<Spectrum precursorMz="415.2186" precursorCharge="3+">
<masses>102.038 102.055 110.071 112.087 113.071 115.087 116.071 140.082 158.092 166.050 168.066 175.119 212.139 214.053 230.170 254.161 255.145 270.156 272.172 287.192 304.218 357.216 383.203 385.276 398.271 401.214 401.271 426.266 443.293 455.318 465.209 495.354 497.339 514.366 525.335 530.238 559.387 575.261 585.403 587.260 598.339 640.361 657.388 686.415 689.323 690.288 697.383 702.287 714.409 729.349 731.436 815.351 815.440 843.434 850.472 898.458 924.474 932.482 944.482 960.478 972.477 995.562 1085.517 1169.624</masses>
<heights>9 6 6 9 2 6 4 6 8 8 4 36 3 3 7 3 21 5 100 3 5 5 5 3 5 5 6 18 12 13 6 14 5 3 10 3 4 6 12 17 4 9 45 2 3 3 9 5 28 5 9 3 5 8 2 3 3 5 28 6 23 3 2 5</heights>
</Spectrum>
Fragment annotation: y1+ at 175.119 | y2+ at 272.172 | y3+ at 383.203 | y4+ at 530.238 | y5+ at 587.260 | y6+ at 702.287 | b1+ at 287.192 | b2+ at 443.293 | b4+ at 657.388 | b5+ at 714.409 | b7+ at 972.477 | y1-NH3+ at 158.092 | y2-H2O+ at 254.161 | y2-NH3+ at 255.145 | b2-NH3+ at 426.266 | b3-NH3+ at 525.335 | b4-NH3+ at 640.361 | b5-NH3+ at 697.383 | b6-H2O+ at 843.434 | a3+ at 514.366 | a5+ at 686.415 | a7+ at 944.482 | Imm-R-NH3 at 112.087 | intact tag at 230.170
Proposed peptide: (+229.16)-GRVDGM(+15.99)E(-18.01)PR (90%)
Mods: a TMT 6/10/11-plex tag on the N-terminus, oxidation on M6 and dehydration on E7
Molecular formula: C48[13C]4H87N16[15N]O16S
Mass error: -0.2 ppm
Intensity explained: 66%
Bond coverage: 8 of 8
Observed mass: 1242.634 Da

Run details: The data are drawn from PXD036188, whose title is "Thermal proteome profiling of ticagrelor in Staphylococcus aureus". The sample derives from Staphylococcus aureus. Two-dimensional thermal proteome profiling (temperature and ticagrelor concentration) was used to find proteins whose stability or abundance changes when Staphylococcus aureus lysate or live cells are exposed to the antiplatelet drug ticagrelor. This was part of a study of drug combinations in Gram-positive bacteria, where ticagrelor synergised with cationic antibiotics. The sample: tmt mix: ticagrelor doses and temperatures (2D thermal proteome profiling). Digestion was done with trypsin. The mass spectrometer was Q Exactive.